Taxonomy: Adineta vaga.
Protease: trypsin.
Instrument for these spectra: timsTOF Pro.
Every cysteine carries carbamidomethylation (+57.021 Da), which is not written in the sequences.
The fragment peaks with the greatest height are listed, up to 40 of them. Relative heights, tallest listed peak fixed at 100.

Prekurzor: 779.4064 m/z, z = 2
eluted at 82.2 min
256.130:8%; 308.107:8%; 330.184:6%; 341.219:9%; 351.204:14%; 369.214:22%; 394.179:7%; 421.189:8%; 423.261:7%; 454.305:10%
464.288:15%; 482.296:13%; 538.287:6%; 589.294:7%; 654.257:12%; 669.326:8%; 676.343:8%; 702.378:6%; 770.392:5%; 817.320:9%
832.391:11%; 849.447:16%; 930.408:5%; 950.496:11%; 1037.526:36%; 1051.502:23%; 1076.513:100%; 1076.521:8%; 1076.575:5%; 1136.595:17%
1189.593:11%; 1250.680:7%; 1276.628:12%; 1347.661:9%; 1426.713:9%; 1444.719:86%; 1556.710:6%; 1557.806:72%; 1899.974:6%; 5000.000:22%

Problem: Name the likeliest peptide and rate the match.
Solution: IPASLPFYMDYIK
Assignment confidence: secure

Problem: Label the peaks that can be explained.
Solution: int(PAS) at 256.130; a4 at 341.219; b4-H2O at 351.204; b4 at 369.214; y3 at 423.261; a5 at 454.305; b5-H2O at 464.288; b5 at 482.296; y4 at 538.287; int(PFYMD) at 654.257; y5 at 669.326; int(PFYMDY) at 817.320; y6 at 832.391; y8 at 1076.513; y9 at 1189.593; y10 at 1276.628; y11 at 1347.661; y12-H2O at 1426.713; y12 at 1444.719; precursor at 1557.806